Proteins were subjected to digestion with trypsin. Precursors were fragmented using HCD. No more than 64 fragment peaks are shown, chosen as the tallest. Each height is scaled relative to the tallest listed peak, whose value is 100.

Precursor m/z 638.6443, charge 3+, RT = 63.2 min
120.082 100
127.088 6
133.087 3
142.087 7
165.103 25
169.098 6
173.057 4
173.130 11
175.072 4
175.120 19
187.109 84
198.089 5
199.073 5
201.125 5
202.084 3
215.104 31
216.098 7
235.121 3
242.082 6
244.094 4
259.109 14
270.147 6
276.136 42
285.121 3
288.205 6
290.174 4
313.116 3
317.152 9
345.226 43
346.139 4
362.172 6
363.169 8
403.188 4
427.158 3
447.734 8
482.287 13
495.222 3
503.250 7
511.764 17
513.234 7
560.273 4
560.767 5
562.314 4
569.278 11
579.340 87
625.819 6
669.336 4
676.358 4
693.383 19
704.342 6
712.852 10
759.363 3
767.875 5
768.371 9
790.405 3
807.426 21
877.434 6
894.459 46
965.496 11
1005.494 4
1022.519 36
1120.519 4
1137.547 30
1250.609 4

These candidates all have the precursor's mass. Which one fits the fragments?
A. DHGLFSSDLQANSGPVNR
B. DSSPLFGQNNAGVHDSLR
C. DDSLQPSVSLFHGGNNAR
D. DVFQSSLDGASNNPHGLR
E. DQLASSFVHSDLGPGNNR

Answer: D
The b and y ions that match come to 1 for A, 2 for B, 2 for C, 20 for D and 2 for E.

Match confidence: 99%
Fragment assignments: imm(F) 120.082, int DG 173.057, int SL-CO 173.130, int SS 175.072, y1 175.120, a2 187.109, int QS-H2O 198.089, int SL 201.125, int SN 202.084, b2 215.104, int QS 216.098, int PH 235.121, int DGA 244.094, int FQ 276.136, y2 288.205, y5++ 290.174, y3 345.226, b3 362.172, int FQS 363.169, int SSLD 403.188, y8++ 447.734, y4 482.287, y10-NH3++ 503.250, y10++ 511.764, y11-H2O++ 560.273, y11-NH3++ 560.767, y5-NH3 562.314, y11++ 569.278, y5 579.340, y12++ 625.819, y13++ 669.336, y6-NH3 676.358, y6 693.383, y14-NH3++ 704.342, y14++ 712.852, y15-H2O++ 767.875, y15-NH3++ 768.371, y7-NH3 790.405, y7 807.426, y8-NH3 877.434, y8 894.459, y9 965.496, y10-NH3 1005.494, y10 1022.519, y11-NH3 1120.519, y11 1137.547